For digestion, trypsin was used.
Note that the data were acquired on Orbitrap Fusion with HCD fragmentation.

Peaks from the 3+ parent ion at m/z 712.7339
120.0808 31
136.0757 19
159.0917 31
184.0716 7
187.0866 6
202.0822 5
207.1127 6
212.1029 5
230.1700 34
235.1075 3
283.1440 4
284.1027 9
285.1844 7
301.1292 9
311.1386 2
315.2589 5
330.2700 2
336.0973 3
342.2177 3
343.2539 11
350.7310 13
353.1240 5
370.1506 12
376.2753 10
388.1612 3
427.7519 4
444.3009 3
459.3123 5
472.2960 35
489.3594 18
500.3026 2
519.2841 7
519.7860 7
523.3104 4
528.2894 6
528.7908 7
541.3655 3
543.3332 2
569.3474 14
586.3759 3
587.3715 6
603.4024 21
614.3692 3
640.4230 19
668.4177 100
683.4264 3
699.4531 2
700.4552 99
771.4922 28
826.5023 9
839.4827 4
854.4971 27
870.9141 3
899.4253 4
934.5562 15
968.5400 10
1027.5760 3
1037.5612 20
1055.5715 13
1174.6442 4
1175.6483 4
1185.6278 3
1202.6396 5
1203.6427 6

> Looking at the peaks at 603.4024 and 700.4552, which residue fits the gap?
The residue matching the gap of 97.0528 is proline (P), residue mass 97.0528.

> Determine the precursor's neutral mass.
2135.180 Da = 3 × (m/z − 1.00728).

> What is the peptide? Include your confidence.
(tmt)-IEPVWNSFYAPNK(tmt)L
Match confidence: almost certain, 99%

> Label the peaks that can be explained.
| m/z | ion |
|---|---|
| 489.3594 | y2 |
| 603.4024 | y3 |
| 700.4552 | y4 |
| 350.7310 | y4(2+) |
| 771.4922 | y5 |
| 934.5562 | y6 |
| 343.2539 | b1 |
| 472.2960 | b2 |
| 569.3474 | b3 |
| 668.4177 | b4 |
| 854.4971 | b5 |
| 968.5400 | b6 |
| 1055.5715 | b7 |
| 1202.6396 | b8 |
| 586.3759 | y3-NH3 |
| 683.4264 | y4-NH3 |
| 342.2177 | y4-NH3(2+) |
| 1037.5612 | b7-H2O |
| 315.2589 | a1 |
| 444.3009 | a2 |
| 640.4230 | a4 |
| 826.5023 | a5 |
| 1027.5760 | a7 |
| 1174.6442 | a8 |
| 184.0716 | internal-NS-H2O |
| 202.0822 | internal-NS |
| 207.1127 | internal-SF-CO |
| 212.1029 | internal-PN |
| 235.1075 | internal-SF |
| 283.1440 | internal-FY-CO |
| 301.1292 | internal-WN |
| 311.1386 | internal-FY |
| 370.1506 | internal-WNS-H2O |
| 388.1612 | internal-WNS |
| 120.0808 | imm. F |
| 136.0757 | imm. Y |
| 159.0917 | imm. W |
| 230.1700 | cleaved tag |
| 1175.6483 | a8 isotope |
| 1203.6427 | b8 isotope |

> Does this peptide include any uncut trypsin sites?
1 (after K13).

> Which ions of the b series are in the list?
b1, b2, b3, b4, b5, b6, b7 and b8.

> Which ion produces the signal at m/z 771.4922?
The ion y5 accounts for m/z 771.4922: the last 5 residues (APNKL), charge 1+.

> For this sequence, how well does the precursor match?
Theoretical m/z 712.7346; mass error -1.0 ppm.